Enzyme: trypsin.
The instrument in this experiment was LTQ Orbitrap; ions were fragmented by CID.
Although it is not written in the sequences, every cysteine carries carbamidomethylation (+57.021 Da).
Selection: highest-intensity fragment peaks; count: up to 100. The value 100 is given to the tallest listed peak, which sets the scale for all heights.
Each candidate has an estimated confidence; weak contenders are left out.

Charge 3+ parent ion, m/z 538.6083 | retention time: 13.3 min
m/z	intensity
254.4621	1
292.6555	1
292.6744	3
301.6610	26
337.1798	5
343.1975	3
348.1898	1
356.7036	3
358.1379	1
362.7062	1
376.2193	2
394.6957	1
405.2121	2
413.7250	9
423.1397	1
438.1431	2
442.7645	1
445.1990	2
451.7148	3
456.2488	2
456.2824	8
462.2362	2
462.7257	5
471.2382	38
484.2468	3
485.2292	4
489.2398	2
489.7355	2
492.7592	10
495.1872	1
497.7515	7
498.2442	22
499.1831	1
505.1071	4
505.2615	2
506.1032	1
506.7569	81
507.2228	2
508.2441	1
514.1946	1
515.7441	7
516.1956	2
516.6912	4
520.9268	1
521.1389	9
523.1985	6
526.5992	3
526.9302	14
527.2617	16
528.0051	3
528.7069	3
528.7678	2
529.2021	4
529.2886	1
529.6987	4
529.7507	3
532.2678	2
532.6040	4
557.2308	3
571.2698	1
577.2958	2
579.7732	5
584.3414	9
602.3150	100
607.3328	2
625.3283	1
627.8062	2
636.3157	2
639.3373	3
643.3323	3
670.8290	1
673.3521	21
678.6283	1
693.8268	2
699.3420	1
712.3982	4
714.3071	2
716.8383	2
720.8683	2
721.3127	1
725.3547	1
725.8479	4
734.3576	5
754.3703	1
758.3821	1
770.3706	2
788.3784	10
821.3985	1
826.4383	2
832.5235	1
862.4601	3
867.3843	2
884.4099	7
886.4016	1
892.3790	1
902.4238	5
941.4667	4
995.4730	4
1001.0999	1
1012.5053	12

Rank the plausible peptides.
{"KVDLQQNDAPETQK": "99%"}

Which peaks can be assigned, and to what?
{"y5-H2O++": 292.6555, "b5++": 292.6744, "y5++": 301.6610, "y6++": 337.1798, "b3": 343.1975, "b6-NH3++": 348.1898, "b6++": 356.7036, "int(QND)": 358.1379, "y3": 376.2193, "y7++": 394.6957, "b7-NH3++": 405.2121, "b7++": 413.7250, "y8++": 451.7148, "int(VDLQ)": 456.2488, "b4": 456.2824, "b8-H2O++": 462.2362, "b8-NH3++": 462.7257, "b8++": 471.2382, "b9-H2O++": 497.7515, "b9-NH3++": 498.2442, "y4": 505.2615, "b9++": 506.7569, "y9++": 515.7441, "prec-H2O+++": 532.6040, "y10++": 579.7732, "b5": 584.3414, "y5": 602.3150, "y11-NH3++": 627.8062, "y11++": 636.3157, "y6": 673.3521, "y12++": 693.8268, "b6": 712.3982, "b13-H2O++": 725.3547, "b13-NH3++": 725.8479, "b13++": 734.3576, "y7-H2O": 770.3706, "y7": 788.3784, "b7": 826.4383, "y8-H2O": 884.4099, "y8": 902.4238, "b8": 941.4667, "b9-NH3": 995.4730, "b9": 1012.5053}